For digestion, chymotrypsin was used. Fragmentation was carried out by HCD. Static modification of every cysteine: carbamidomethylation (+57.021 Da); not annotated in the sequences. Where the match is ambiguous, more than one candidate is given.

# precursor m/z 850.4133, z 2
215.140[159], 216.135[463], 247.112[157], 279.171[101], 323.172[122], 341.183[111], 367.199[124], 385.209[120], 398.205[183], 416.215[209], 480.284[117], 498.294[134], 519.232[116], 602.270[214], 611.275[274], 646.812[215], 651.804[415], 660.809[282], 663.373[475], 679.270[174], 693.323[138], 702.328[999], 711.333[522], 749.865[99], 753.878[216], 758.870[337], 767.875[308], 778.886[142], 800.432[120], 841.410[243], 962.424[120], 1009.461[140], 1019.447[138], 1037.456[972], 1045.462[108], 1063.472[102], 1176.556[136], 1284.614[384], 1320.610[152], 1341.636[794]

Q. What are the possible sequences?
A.
#1 (+42.01)-TSKGPEEEHPSVTLF [very strong]

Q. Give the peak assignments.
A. 279.171: y2; 663.373: y6; 800.432: y7; 1284.614: y11; 1341.636: y12; 778.886: y14++; 416.215: b4; 1037.456: b9; 519.232: b9++; 611.275: b11++; 1320.610: b12; 660.809: b12++; 711.333: b13++; 767.875: b14++; 341.183: b3-H2O; 398.205: b4-H2O; 1019.447: b9-H2O; 602.270: b11-H2O++; 651.804: b12-H2O++; 702.328: b13-H2O++; 758.870: b14-H2O++; 1009.461: a9; 841.410: prec-H2O++; 215.140: int. TL; 216.135: int. SK; 385.209: int. PSVT; 498.294: int. PSVTL